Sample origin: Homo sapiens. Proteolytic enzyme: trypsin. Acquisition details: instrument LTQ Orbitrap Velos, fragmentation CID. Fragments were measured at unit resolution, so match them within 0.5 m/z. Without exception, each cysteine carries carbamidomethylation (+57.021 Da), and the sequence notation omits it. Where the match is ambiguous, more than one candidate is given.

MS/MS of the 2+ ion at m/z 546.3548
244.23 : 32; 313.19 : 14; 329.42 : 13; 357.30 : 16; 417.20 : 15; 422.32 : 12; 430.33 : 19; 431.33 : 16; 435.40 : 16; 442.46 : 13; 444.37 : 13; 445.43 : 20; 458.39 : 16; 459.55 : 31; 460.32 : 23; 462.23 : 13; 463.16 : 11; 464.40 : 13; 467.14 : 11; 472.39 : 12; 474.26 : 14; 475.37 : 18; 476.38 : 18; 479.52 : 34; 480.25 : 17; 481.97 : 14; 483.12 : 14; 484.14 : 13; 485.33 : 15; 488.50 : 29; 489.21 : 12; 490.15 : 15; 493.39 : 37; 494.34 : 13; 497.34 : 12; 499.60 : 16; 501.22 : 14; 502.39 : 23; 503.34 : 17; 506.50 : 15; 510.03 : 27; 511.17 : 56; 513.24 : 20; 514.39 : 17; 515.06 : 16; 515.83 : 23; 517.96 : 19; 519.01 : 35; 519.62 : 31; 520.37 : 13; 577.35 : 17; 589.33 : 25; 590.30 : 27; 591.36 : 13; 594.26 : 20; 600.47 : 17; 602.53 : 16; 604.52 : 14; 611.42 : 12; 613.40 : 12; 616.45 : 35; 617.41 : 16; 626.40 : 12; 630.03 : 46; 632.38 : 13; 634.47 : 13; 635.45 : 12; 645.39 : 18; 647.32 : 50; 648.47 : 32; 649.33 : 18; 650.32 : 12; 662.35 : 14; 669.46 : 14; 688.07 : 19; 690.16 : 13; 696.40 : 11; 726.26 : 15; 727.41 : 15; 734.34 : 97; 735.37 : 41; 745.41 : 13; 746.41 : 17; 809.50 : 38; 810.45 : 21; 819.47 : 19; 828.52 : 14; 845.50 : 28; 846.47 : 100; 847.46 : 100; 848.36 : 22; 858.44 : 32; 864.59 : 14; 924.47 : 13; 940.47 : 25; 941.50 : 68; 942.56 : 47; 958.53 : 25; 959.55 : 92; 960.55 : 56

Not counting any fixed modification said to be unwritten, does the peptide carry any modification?
Yes. To report: a SILAC label on K1, a SILAC label on K7 and a SILAC label on K8.

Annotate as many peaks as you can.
{"430.33": "y3 +FK[Label:2H(4)]K[Label:2H(4)]", "616.45": "y4 +W", "745.41": "y5 +E", "846.47": "y6 +T", "959.55": "y7 +L", "662.35": "b5", "809.50": "b6 +F", "941.50": "b7 +K[Label:2H(4)]", "617.41": "y4+i", "810.45": "b6+i", "942.56": "b7+i", "960.55": "y7+i"}

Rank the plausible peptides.
#1 K[Label:2H(4)]LTEWFK[Label:2H(4)]K[Label:2H(4)] | 99%

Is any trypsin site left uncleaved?
No, none.

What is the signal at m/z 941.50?
The signal at m/z 941.50 corresponds to b7, namely the first 7 residues (KLTEWFK), charge 1+.

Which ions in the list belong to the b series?
b5, b6 and b7.

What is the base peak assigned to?
That peak, m/z 846.47, is y6: the last 6 residues (TEWFKK), charge 1+.